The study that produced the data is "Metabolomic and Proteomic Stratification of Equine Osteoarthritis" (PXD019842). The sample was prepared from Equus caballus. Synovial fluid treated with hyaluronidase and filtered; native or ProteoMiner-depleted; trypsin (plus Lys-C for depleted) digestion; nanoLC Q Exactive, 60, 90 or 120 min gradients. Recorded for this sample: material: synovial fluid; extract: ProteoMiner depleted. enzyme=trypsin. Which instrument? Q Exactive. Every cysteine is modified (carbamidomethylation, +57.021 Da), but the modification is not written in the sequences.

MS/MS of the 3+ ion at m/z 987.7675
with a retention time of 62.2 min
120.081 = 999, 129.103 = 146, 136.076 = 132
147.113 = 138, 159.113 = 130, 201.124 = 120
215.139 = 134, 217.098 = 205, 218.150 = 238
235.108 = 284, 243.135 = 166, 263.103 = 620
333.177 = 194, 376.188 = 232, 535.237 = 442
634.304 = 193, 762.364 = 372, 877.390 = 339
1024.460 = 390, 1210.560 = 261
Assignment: FDLESDTYCRYDSVSVFN(+0.98)GAVSDDAK
ID confidence: 90%
Other candidates: none close
Modifications: deamidation on N18
Molecular formula: C127H185N31O49S
Theoretical neutral mass: 2960.2658 Da
Mass error: +5.0 ppm
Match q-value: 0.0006
Precursor neutral mass: 2960.281 Da
Order not fixed by the main ion series: F1-D2, E4-V14, S15-V16, G19-A20, S22-D23
Identified fragments:
120.08	imm F
129.10	y1-H2O
136.08	imm Y
147.11	y1
201.12	y2-NH3
215.14	int. LE-CO
218.15	y2
235.11	a2
243.14	int. LE
263.10	b2
333.18	y3
376.19	b3
535.24	y5
634.30	y6
762.36	y8
877.39	y9
1024.46	y10
1210.56	y12